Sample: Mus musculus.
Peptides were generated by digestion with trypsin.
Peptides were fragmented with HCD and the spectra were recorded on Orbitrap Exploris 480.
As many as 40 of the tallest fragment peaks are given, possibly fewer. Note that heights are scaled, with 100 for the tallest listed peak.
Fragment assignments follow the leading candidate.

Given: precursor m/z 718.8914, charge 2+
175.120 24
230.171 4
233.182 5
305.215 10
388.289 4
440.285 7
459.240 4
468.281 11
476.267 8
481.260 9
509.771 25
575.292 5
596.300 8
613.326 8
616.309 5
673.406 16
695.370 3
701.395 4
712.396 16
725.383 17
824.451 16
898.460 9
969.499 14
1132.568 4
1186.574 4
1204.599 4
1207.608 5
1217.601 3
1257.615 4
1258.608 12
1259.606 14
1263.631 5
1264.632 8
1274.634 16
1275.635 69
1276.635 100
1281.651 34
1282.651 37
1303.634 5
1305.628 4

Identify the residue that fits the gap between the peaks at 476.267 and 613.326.
The gap amounts to 137.059; the matching residue is histidine (H) at residue mass 137.059.

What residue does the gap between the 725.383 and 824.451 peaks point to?
The interval measures 99.068 and matches valine (V), residue mass 99.068.

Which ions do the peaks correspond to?
175.120 y1 +R, 476.267 y4 +GMI, 613.326 y5 +H, 712.396 y6 +V, 898.460 y8 +GE, 969.499 y9 +A, 468.281 b1 +(+304.21)-Y, 725.383 b4 +AGE, 824.451 b5 +V, 481.260 b6^2 +H, 509.771 b7^2 +G, 575.292 b8^2 +M, 459.240 y4-NH3, 596.300 y5-NH3, 695.370 y6-NH3, 440.285 a1, 305.215 intact tag

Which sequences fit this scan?
(+304.21)-YAGEVHGMIR
Conf.: almost certain, 99%
Alternative assignments: nothing close

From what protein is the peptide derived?
Phosphatidylinositol 4-kinase alpha (Pi4ka, E9Q3L2), residues 1152 to 1161.

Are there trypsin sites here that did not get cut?
Zero.

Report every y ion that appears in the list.
y1, y4, y5, y6, y8 and y9.